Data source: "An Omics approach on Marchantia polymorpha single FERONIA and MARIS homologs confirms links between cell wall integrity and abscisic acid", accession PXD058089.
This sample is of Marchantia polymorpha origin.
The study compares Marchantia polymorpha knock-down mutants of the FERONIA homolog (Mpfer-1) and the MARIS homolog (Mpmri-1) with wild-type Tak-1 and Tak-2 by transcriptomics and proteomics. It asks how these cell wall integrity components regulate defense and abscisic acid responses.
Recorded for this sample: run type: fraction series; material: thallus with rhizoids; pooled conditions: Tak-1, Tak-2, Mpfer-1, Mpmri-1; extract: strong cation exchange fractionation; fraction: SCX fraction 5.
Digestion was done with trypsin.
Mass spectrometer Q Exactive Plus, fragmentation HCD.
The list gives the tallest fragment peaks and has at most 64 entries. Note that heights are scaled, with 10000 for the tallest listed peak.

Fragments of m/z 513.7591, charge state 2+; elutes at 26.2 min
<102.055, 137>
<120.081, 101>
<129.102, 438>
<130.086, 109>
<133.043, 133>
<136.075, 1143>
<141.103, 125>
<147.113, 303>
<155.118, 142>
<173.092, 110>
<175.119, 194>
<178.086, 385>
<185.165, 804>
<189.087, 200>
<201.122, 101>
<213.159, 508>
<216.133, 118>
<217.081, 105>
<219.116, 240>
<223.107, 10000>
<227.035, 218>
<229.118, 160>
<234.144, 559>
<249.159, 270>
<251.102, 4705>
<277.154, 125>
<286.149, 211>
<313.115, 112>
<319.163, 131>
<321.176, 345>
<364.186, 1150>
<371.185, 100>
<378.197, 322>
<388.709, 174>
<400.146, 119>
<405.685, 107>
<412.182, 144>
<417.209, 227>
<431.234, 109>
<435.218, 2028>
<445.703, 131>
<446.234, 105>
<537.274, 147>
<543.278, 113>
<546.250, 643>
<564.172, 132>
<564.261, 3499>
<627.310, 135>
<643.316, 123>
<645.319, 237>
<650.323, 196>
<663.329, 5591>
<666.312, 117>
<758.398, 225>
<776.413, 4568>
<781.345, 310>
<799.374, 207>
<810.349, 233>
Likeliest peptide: SYIVEGGSSK
Estimated probability: 99%
Alternative assignments: nothing close
PTMs: none
Mass error: +0.7 ppm
Explained intensity: 89%
Bonds covered: 8 of 9
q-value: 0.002
Protein's organism: Marchantia polymorpha
Cleavage: one end was not made by the enzyme
Peaks accounted for: 147.113 (y1) | 234.144 (y2) | 321.176 (y3) | 378.197 (y4) | 435.218 (y5) | 564.261 (y6) | 663.329 (y7) | 776.413 (y8) | 388.709 (y8(2+)) | 251.102 (b2) | 364.186 (b3) | 129.102 (y1-H2O) | 130.086 (y1-NH3) | 216.133 (y2-H2O) | 417.209 (y5-H2O) | 546.250 (y6-H2O) | 645.319 (y7-H2O) | 758.398 (y8-H2O) | 223.107 (a2) | 185.165 (int. IV-CO) | 201.122 (int. VE-CO) | 213.159 (int. IV) | 229.118 (int. VE) | 249.159 (int. YI-CO) | 277.154 (int. YI) | 102.055 (immonium E) | 136.075 (immonium Y)